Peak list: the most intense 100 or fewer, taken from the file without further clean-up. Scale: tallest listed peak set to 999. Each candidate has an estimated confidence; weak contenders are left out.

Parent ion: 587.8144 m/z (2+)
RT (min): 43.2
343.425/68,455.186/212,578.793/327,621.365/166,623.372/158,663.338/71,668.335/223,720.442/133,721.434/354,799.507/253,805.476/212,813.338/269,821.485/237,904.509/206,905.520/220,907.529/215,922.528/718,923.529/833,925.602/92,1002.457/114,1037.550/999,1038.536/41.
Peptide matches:
1. HDTTVILYGR	99%
Modified residues: none
Formula: C52H83N15O16
Calculated monoisotopic mass: 1173.6142 Da
Precursor mass error: +0.0 ppm
Explained intensity: 61%
Backbone bonds with an ion: 5 of 9
Protein: Thiosulfate sulfurtransferase YnjE (ynjE, P78067)
Ions assigned:
ion	m/z
y9	1037.550
y8 isotope	923.529
y8	922.528
y7	821.485
y8-NH3	905.520
b4	455.186
y8-H2O	904.509
y5	621.365
y6	720.442

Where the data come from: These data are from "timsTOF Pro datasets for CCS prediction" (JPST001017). This one is from Escherichia coli. Sample conditions: run type: fraction series; extract: tryptic digest, SCX StageTip fractionation; fraction: SCX fraction 1. Proteolysis was carried out with trypsin. MS/MS acquired on timsTOF Pro.